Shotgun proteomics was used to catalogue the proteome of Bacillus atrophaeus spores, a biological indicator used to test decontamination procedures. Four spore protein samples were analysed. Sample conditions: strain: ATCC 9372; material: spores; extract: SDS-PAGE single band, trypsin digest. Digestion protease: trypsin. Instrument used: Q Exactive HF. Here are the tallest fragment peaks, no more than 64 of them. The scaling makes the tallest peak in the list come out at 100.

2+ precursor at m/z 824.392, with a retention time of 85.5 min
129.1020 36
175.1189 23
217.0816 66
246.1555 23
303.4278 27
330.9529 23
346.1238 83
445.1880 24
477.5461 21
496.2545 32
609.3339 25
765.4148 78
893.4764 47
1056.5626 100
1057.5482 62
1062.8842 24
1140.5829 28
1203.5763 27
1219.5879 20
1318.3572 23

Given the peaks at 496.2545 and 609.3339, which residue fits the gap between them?
A difference of 113.0794 is observed; it matches leucine or isoleucine (L/I), residue mass 113.0841.

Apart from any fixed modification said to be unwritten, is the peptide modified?
Yes (oxidation on M5).

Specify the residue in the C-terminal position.
Arginine (R)

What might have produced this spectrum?
  SEEVM[Oxidation]YQGVLSYAR	very strong, 99%

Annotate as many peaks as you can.
1056.5626 (y9), 346.1238 (b3), 765.4148 (y7), 217.0816 (b2), 893.4764 (y8), 496.2545 (y4), 1203.5763 (y10), 609.3339 (y5), 445.1880 (b4), 175.1189 (y1), 246.1555 (y2)

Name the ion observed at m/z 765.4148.
m/z 765.4148 is y7: the last 7 residues (GVLSYAR), charge 1+.

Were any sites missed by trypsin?
No, none.